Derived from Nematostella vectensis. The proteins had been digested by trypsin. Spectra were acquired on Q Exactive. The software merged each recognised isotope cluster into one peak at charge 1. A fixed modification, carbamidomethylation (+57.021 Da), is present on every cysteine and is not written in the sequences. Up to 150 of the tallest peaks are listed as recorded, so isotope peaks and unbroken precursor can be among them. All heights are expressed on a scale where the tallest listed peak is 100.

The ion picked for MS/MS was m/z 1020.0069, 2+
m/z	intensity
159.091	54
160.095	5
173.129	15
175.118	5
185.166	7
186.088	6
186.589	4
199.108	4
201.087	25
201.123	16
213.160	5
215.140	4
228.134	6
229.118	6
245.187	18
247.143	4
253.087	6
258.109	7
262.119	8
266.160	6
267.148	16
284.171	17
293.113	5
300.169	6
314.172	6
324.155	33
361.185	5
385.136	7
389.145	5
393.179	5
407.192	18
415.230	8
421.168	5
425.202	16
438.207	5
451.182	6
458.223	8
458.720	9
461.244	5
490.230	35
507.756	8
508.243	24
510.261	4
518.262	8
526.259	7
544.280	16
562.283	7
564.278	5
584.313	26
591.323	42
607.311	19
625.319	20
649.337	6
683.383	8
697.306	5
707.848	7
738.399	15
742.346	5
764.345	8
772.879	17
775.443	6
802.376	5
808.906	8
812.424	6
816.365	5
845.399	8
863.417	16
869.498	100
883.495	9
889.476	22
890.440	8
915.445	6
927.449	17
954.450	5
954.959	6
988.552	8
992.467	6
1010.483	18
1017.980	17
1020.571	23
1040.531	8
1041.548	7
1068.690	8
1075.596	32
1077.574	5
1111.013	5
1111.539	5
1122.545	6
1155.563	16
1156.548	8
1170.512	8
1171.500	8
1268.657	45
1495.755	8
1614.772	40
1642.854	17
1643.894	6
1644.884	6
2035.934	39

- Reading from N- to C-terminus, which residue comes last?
  L/I, that is, leucine or isoleucine.

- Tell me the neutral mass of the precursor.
  2037.999 Da, the result of (m/z minus 1.00728) times 2.

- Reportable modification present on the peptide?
  Negative.

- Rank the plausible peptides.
  EAIFTSDVFCPPETTVLL
Match confidence: 99%
Not ruled out: none close

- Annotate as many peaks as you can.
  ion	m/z
b2	201.087
y2	245.187
b3	314.172
b4	461.244
b5-18	544.280
b5	562.283
b7	764.345
b8-18	845.399
b8	863.417
y8	869.498
b9-18	992.467
b9	1010.483
b10	1170.512

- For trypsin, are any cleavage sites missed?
  Zero missed sites.